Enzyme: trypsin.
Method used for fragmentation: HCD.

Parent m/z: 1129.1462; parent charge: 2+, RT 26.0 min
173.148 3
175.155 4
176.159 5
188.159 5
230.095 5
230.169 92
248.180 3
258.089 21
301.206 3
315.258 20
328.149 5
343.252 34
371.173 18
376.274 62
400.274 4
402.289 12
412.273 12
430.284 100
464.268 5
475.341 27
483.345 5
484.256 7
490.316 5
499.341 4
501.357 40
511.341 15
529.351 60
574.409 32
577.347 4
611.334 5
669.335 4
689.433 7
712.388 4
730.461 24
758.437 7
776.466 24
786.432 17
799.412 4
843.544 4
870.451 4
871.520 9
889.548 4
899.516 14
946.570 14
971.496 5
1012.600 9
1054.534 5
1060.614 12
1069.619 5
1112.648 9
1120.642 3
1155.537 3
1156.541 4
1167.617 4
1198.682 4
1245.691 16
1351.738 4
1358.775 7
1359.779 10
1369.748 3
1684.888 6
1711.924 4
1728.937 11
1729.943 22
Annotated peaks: [(376.274, "y1 +K[+229.1629]"), (475.341, "y2 +V"), (574.409, "y3 +V"), (689.433, "y4 +D"), (776.466, "y5 +S"), (889.548, "y6 +I"), (946.570, "y7 +G"), (1060.614, "y8 +N"), (1245.691, "y10 +GQ"), (1358.775, "y11 +L"), (1728.937, "y14 +PC[+57.0215]I"), (343.252, "b1 +[+229.1629]-L"), (430.284, "b2 +S"), (529.351, "b3 +V"), (786.432, "b5 +PC[+57.0215]"), (899.516, "b6 +I"), (1012.600, "b7 +L"), (1069.619, "b8 +G"), (1711.924, "y14-17"), (412.273, "b2-18"), (511.341, "b3-18"), (315.258, "a1"), (402.289, "a2"), (501.357, "a3"), (758.437, "a5"), (871.520, "a6"), (1120.642, "prec-17^2+"), (230.095, "int(PC[+57.0215]-28)"), (258.089, "int(PC[+57.0215])"), (371.173, "int(PC[+57.0215]I)"), (484.256, "int(PC[+57.0215]IL)"), (669.335, "int(PC[+57.0215]ILGQ)"), (230.169, "intact tag"), (1359.779, "y11 isotope")]
Ranked matches:
  [+229.1629]-LSVPC[+57.0215]ILGQNGISDVVK[+229.1629] 99%
Modifications: a TMT 6/10/11-plex tag on the N-terminus, carbamidomethylation on C5 and a TMT 6/10/11-plex tag on K17; Monoisotopic mass: 2256.2917 Da; Precursor mass error: -6.1 ppm; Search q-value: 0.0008; Observed mass: 2256.278 Da; Peptide ends: one end was not made by the enzyme